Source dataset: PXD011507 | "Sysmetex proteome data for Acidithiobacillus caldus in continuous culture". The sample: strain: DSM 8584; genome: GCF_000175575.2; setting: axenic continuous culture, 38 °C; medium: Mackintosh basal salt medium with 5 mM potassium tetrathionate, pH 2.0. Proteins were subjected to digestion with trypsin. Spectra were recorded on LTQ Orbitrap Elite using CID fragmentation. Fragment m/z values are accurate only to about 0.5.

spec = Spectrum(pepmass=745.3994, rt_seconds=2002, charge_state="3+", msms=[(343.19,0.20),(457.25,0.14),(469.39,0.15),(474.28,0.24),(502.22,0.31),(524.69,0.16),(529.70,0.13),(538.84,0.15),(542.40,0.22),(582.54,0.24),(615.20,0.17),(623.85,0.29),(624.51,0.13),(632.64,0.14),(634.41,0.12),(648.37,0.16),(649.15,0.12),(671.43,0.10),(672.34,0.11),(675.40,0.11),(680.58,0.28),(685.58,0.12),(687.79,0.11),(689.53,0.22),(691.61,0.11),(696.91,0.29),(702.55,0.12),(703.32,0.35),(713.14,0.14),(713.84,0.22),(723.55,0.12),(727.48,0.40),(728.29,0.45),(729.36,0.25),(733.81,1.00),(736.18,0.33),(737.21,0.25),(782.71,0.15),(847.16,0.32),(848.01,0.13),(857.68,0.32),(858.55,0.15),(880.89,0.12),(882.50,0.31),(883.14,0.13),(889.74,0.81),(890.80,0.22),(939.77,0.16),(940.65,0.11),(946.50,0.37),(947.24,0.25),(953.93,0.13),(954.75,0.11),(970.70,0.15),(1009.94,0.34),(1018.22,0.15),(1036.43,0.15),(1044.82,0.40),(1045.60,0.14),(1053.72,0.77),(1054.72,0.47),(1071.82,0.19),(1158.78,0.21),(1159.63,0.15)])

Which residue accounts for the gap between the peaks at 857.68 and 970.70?
Observed 113.02, residue mass 113.08, matched to leucine or isoleucine (L/I).

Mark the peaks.
343.19 y3
542.40 y5
671.43 y6
857.68 y8
970.70 y9
1158.78 y11
648.37 y12++
889.74 y17++
953.93 y18++
1018.22 y19++
1053.72 y20++
457.25 b4
538.84 b10++
582.54 b11++
689.53 b13++
782.71 b15++
847.16 b16++
882.50 b17++
946.50 b18++
1044.82 b20++
858.55 y8 isotope
1159.63 y11 isotope

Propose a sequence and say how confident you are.
KAQEPANLSHSTIDAEAKPVK (confidence 0.99)

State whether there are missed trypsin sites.
Yes, 1; the enzyme did not cut after K1.

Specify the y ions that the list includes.
y3, y5, y6, y8, y9, y11, y12, y17, y18, y19 and y20.

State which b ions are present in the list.
b4, b10, b11, b13, b15, b16, b17, b18 and b20.